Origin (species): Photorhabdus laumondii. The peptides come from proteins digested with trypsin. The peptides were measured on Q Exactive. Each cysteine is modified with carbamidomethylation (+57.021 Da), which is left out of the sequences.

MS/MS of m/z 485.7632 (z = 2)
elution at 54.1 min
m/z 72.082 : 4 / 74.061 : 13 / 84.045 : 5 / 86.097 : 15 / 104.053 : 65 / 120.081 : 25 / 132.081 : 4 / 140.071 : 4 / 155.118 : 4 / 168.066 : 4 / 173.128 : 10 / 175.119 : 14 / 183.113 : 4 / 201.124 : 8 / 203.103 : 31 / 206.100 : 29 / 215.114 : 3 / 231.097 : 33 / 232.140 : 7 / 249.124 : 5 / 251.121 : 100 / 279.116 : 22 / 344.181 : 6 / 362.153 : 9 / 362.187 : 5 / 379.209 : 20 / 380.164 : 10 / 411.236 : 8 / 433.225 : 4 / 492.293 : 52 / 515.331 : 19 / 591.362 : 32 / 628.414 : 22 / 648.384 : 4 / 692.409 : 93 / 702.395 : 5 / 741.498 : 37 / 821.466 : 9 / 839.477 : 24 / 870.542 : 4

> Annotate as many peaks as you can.
y1	175.12
y2	232.14
y3	379.21
y4	492.29
y5	591.36
y6	692.41
y7	839.48
b2	279.12
b3	380.16
y2-NH3	215.11
y3-NH3	362.19
y7-H2O	821.47
y7-H2O²⁺	411.24
b3-H2O	362.15
a2	251.12
int TV-CO	173.13
int TV-H2O	183.11
int TV	201.12
int FT	249.12
immonium V	72.08
immonium T	74.06
immonium L/I	86.10
immonium M	104.05
immonium F	120.08

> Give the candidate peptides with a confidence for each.
MFTVIFGR
Assignment confidence: secure

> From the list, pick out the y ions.
y1, y2, y3, y4, y5, y6 and y7.

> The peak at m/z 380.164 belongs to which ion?
The annotation at m/z 380.164 is b3, which stands for the first 3 residues (MFT), charge 1+.

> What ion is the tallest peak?
For m/z 251.121, the assignment is a2: the first 2 residues (MF), charge 1+, minus CO.

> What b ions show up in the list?
b2 and b3.